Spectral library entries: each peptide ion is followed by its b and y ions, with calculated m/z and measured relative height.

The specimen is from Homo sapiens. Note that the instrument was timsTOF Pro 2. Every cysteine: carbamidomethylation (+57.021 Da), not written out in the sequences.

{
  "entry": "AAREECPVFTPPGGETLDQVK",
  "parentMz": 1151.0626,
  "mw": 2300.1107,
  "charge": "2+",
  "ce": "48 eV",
  "peakList": [[374.240, 100, "y3"], [703.398, 46, "y6"], [889.463, 71, "y8"], [1060.488, 98, "b9"], [1161.536, 27, "b10"]]
}

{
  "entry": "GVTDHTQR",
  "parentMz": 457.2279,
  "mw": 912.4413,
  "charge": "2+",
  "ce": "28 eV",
  "peakList": [[258.145, 25, "b3"], [404.225, 52, "y3"], [541.284, 100, "y4"], [656.311, 29, "y5"], [739.337, 49, "b7"], [757.359, 40, "y6"]]
}

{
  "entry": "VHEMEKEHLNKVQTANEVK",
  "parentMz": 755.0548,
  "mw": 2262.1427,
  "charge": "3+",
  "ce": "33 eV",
  "peakList": [[375.224, 67, "y3"], [497.218, 49, "b4"], [508.790, 58, "y9 2+"], [560.304, 18, "y5"], [626.260, 78, "b5"], [754.355, 85, "b6"], [755.405, 60, "y13 2+"], [1014.015, 18, "y17 2+"], [1016.573, 100, "y9"]]
}